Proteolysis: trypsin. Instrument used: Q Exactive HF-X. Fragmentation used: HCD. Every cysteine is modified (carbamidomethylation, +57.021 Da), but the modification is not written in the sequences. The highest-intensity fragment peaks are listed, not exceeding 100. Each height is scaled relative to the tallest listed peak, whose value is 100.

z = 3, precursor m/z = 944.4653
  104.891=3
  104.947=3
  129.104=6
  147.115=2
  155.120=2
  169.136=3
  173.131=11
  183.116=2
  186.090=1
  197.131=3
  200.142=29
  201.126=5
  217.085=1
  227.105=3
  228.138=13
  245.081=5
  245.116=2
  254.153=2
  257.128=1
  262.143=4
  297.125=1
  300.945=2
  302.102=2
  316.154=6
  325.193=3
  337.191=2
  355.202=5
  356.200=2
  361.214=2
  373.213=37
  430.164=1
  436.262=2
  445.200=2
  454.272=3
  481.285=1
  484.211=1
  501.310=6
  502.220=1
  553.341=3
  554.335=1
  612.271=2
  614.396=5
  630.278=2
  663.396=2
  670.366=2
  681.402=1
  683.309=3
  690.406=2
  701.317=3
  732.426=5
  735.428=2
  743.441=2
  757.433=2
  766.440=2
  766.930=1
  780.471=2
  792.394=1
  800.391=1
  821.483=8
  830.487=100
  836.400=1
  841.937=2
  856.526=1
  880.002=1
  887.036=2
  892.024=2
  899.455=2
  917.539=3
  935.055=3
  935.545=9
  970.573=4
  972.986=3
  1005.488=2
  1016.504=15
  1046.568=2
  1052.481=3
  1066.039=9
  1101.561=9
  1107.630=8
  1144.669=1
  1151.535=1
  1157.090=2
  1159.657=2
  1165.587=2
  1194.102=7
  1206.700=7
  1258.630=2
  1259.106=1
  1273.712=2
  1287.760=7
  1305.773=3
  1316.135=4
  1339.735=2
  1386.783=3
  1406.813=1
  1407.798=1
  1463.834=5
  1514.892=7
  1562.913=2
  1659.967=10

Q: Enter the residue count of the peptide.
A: Number of residues: 27.

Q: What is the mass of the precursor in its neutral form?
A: Using (m/z − 1.00728) × 3, the mass is 2830.374 Da.

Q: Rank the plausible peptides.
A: SLDEGQAVSFDVEDGQRGPQAANVVKD
Probability: 0.99

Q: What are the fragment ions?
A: 262.14 -> y2, 361.21 -> y3, 1339.74 -> y13, 670.37 -> y13^2+, 792.39 -> y15^2+, 841.94 -> y16^2+, 899.46 -> y17^2+, 972.99 -> y18^2+, 1016.50 -> y19^2+, 1066.04 -> y20^2+, 1101.56 -> y21^2+, 1165.59 -> y22^2+, 1194.10 -> y23^2+, 1258.63 -> y24^2+, 1316.14 -> y25^2+, 201.13 -> b2, 316.15 -> b3, 445.20 -> b4, 502.22 -> b5, 630.28 -> b6, 701.32 -> b7, 800.39 -> b8, 245.12 -> y2-NH3, 183.12 -> b2-H2O, 484.21 -> b5-H2O, 612.27 -> b6-H2O, 683.31 -> b7-H2O, 173.13 -> a2, 257.13 -> GQA internal, 302.10 -> DEG internal, 356.20 -> GQAV internal, 430.16 -> DEGQ internal
Likely also present: NIPVGTVVHNIELKPEK (2+), giving 147.12 -> y1, 228.14 -> b2, 325.19 -> b3, 373.21 -> y3, 481.29 -> b5, 501.31 -> y4, 614.40 -> y5, 681.40 -> b7, 743.44 -> y6, 780.47 -> b8, 856.53 -> y7, 970.57 -> y8, 1107.63 -> y9, 1144.67 -> b11, 1206.70 -> y10, 1273.71 -> b12, 1305.77 -> y11, 1386.78 -> b13, 1406.81 -> y12, 1463.83 -> y13, 1514.89 -> b14, 1562.91 -> y14, 1659.97 -> y15